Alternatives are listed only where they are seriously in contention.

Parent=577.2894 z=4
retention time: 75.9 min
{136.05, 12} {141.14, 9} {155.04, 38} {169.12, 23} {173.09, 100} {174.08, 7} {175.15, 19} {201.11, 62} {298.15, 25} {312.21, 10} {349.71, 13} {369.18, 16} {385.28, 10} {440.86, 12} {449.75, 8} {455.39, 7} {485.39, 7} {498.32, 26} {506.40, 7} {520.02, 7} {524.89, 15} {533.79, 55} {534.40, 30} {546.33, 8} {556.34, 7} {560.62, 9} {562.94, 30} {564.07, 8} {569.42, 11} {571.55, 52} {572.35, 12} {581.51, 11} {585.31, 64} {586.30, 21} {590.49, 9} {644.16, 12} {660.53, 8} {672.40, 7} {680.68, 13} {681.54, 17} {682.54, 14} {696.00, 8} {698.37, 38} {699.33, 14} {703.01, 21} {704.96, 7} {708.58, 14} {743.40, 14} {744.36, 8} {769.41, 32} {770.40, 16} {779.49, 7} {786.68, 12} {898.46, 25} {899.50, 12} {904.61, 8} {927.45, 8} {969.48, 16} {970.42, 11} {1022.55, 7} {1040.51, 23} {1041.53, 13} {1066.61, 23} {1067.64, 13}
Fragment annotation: y1 = 175.15, y2 = 312.21, y3 = 498.32, y4 = 585.31, y5 = 698.37, y5²⁺ = 349.71, y6 = 769.41, y6²⁺ = 385.28, y7 = 898.46, y8 = 969.48, y8²⁺ = 485.39, y9 = 1066.61, y9²⁺ = 533.79, y10²⁺ = 590.49, y12³⁺ = 455.39, y14²⁺ = 786.68, y20³⁺ = 703.01, b2 = 201.11, b11 = 1040.51, b15²⁺ = 704.96, b11-H2O = 1022.55, b14-H2O²⁺ = 660.53, b15-H2O²⁺ = 696.00, a2 = 173.09, imm Y = 136.05, y4 isotope = 586.30, y5 isotope = 699.33, y6 isotope = 770.40, y7 isotope = 899.50, y8 isotope = 970.42, b11 isotope = 1041.53, y9 isotope = 1067.64
Match: AEGGSYGLHAPSLPAEALSWHR
How sure: 99%
Other contenders: none close
Modified residues: none; Formula: C103H152N30O31; Theoretical neutral mass: 2305.1240 Da; Precursor error: +2.0 ppm; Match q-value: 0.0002; Protein: Acetyl-CoA hydrolase (HKX05_14720, A0A147I9T6); Location: 472-493; Observed mass: 2305.128 Da; Order not shown by the fragments: A1-E2, G3-L8, H9-A10

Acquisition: The study's record names Rhizobium sp. Leaf68 and Sphingomonas sp. Leaf257. The peptides result from digestion with trypsin. Instrument: Orbitrap Fusion (fragmentation by HCD). MS2 resolution: low (0.5 m/z tolerance).